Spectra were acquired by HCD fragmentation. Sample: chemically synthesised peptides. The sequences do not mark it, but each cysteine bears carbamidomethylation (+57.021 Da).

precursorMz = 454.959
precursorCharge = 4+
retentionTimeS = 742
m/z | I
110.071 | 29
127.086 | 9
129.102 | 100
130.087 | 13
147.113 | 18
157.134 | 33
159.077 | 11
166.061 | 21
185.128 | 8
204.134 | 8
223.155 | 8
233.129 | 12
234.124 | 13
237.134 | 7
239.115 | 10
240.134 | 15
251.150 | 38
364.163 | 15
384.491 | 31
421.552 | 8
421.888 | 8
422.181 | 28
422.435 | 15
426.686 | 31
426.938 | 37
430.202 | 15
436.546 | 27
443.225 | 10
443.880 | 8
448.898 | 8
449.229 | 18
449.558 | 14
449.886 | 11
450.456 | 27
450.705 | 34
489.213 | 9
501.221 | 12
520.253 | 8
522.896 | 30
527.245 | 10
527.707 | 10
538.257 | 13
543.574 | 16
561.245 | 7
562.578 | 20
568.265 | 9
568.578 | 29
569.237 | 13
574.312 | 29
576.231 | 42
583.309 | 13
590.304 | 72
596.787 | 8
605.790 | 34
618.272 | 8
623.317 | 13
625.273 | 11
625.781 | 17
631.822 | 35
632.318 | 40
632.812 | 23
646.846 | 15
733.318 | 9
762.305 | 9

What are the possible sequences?
  IHTGEKPYECTHCGK (0.99)

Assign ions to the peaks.
y1	147.11
y2	204.13
y3	364.16
y4	501.22
y6	762.31
y8^2	527.71
y9^2	576.23
y9^3	384.49
y12^2	733.32
y12^3	489.21
y13^3	522.90
y14^3	568.58
y14^4	426.69
b2	251.15
b5	538.26
y1-H2O	129.10
y1-NH3	130.09
b5-H2O	520.25
a2	223.16
precursor-H2O^4	450.46
precursor-NH3^4	450.71
H immonium	110.07
y14^4 M+1	426.94